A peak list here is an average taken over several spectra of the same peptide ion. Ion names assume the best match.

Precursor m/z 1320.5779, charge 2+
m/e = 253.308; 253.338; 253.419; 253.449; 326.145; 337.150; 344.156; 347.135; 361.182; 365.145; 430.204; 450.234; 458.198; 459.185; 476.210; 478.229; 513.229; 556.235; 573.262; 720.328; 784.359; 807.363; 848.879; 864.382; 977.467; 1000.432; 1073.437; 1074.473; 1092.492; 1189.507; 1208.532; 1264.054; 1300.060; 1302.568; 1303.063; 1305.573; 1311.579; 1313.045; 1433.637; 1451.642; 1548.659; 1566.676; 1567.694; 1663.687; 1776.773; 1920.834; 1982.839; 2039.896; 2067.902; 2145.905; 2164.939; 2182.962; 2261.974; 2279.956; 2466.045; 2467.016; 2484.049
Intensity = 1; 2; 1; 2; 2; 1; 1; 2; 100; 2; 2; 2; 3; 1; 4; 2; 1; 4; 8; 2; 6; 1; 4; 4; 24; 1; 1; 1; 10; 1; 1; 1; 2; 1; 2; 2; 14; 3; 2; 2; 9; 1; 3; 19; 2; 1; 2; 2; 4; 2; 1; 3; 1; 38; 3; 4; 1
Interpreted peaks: 361.18: y3, 476.21: y4, 573.26: y5, 720.33: y6, 807.36: y7, 864.38: y8, 977.47: y9, 1092.49: y10, 784.36: y14 2+, 848.88: y15 2+, 1000.43: y18 2+, 365.15: b4, 478.23: b5, 1073.44: b10, 1433.64: b13, 1548.66: b14, 1663.69: b15, 1776.77: b16, 1920.83: b18, 2067.90: b19, 2164.94: b20, 2279.96: b21, 2466.05: b23, 344.16: y3-NH3, 458.20: y4-H2O, 459.19: y4-NH3, 556.24: y5-NH3, 1189.51: y11-H2O, 1982.84: y18-NH3, 2145.91: y19-NH3, 347.14: b4-H2O, 2261.97: b21-H2O, 337.15: a4, 450.23: a5, 2039.90: a19, 1311.58: parent-H2O 2+, 2467.02: b23 isotope
Assignment: GGSYIYSSEEGFRDDIGSFPN(deam)GER
Posterior probability: 99%
Also possible: none
Formula: C114H162N30O43
Theoretical neutral mass: 2639.1412 Da
Share of listed intensity explained: 89%
Bond coverage: 15 of 23
Protein match: Protease 7 (ompT, P09169)
Residues: 165-188
Protein's organism: Escherichia coli
Order not shown by the fragments: G1-Y4, S7-E9, G11-R13, G22-E23

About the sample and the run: The sample is from Escherichia coli. Acquired with HCD fragmentation.